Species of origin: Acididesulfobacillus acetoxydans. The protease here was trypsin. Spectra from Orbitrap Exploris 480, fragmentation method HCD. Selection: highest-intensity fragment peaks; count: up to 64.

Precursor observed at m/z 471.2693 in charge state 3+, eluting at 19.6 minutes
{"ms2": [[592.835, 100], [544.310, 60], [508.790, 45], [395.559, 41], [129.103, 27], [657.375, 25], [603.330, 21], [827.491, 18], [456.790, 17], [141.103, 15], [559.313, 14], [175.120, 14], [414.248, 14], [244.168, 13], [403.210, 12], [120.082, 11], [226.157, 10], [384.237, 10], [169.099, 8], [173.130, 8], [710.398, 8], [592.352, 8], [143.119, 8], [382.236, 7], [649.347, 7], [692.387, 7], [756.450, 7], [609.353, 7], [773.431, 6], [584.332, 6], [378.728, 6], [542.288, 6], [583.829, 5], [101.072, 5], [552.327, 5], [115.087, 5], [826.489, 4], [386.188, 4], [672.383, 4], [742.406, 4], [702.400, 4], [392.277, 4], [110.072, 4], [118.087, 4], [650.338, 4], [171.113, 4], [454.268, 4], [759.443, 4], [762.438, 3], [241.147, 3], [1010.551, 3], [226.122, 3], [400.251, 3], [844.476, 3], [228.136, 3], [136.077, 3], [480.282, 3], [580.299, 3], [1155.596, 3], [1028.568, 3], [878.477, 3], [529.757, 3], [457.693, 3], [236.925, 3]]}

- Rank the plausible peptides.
  GGIPAGTVSIPMRR
Match confidence: secure, 99%

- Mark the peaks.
  175.120,y1+ +R
559.313,y4+ +PMR
480.282,y8++
508.790,y9++ +G
544.310,y10++ +A
592.835,y11++ +P
395.559,y11+++
228.136,b3+ +GGI
542.288,y4-NH3+
742.406,y6-NH3+
583.829,y11-H2O++
226.122,int(PAG)
584.332,y11-H2O++ isotope